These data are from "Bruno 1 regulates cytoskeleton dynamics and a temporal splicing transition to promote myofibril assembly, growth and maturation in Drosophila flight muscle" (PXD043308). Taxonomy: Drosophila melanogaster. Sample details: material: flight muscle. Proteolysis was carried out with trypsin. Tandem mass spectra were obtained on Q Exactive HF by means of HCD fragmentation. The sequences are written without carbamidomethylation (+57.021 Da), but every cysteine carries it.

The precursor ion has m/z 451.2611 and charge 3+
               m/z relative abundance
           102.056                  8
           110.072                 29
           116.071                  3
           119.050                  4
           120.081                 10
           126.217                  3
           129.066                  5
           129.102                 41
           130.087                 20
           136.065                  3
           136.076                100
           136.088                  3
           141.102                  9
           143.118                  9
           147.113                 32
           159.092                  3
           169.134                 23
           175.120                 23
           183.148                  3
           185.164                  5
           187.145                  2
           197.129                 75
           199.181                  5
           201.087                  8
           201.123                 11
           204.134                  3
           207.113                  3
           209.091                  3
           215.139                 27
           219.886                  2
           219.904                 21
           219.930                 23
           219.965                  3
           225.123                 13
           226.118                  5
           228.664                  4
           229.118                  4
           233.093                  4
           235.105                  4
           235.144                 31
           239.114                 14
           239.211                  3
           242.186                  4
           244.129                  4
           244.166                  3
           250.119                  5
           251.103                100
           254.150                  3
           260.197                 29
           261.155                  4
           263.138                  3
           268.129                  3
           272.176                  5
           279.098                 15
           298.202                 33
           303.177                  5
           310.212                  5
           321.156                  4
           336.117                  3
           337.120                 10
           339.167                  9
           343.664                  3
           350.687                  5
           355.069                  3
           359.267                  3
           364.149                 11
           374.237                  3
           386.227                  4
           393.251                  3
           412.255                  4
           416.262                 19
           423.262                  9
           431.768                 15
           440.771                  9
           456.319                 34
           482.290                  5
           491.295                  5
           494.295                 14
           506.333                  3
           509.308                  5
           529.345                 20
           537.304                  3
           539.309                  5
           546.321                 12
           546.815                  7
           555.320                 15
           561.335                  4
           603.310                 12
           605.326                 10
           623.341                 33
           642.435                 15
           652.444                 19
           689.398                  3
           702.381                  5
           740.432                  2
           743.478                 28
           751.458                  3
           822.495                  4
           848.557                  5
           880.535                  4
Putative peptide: ELGATHTLLLQR
Conf.: 99%
Theoretical neutral mass: 1350.7619 Da | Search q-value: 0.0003 | Measured neutral mass: 1350.761 Da
Peak identities:
| m/z | ion |
|---|---|
| 175.120 | y1 |
| 303.177 | y2 |
| 416.262 | y3 |
| 529.345 | y4 |
| 642.435 | y5 |
| 743.478 | y6 |
| 880.535 | y7 |
| 440.771 | y7²⁺ |
| 491.295 | y8²⁺ |
| 555.320 | y10²⁺ |
| 431.768 | y7-H2O²⁺ |
| 482.290 | y8-H2O²⁺ |
| 546.321 | y10-H2O²⁺ |
| 546.815 | y10-NH3²⁺ |
| 225.123 | b2-H2O |
| 102.056 | a1 |
| 215.139 | a2 |
| 110.072 | H immonium |